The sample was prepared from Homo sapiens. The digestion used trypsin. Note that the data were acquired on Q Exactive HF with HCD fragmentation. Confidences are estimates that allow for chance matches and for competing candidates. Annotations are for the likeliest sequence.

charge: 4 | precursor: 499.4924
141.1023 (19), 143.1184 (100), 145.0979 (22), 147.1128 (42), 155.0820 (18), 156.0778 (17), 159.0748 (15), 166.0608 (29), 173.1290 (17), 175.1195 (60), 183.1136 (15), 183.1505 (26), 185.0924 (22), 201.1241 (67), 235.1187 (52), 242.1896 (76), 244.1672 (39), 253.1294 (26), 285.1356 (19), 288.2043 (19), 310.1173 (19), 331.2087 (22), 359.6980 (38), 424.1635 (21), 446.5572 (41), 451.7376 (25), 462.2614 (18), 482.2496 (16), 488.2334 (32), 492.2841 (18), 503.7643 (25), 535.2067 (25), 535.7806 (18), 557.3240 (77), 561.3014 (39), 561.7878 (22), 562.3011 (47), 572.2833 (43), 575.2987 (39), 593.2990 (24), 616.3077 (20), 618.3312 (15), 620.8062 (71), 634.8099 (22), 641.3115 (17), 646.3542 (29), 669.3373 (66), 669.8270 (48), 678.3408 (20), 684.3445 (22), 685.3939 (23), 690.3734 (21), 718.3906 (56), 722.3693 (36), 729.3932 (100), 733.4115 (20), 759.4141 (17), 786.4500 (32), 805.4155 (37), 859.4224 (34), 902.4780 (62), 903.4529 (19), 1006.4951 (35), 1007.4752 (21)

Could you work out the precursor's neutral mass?
Take the m/z, subtract 1.00728, multiply what remains by 4, and you get 1993.940 Da.

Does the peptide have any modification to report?
Yes, the peptide bears formylation on the N-terminus and oxidation on M10.

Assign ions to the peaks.
175.1195 [y1], 557.3240 [y4], 786.4500 [y6], 462.2614 [y7^2+], 535.7806 [y8^2+], 593.2990 [y9^2+], 678.3408 [y11^2+], 166.0608 [b1], 310.1173 [b3], 641.3115 [y10-NH3^2+], 669.3373 [y11-H2O^2+], 669.8270 [y11-NH3^2+], 535.2067 [b5-H2O]

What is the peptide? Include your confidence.
#1 [Formyl]-HGSWGSGLDM[Oxidation]HTKPWVR (confidence 90%)

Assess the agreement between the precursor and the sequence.
Error in ppm: +9.4 (calculated m/z 499.4877).

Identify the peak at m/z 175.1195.
For m/z 175.1195, the assignment is y1: the last residue (R), charge 1+.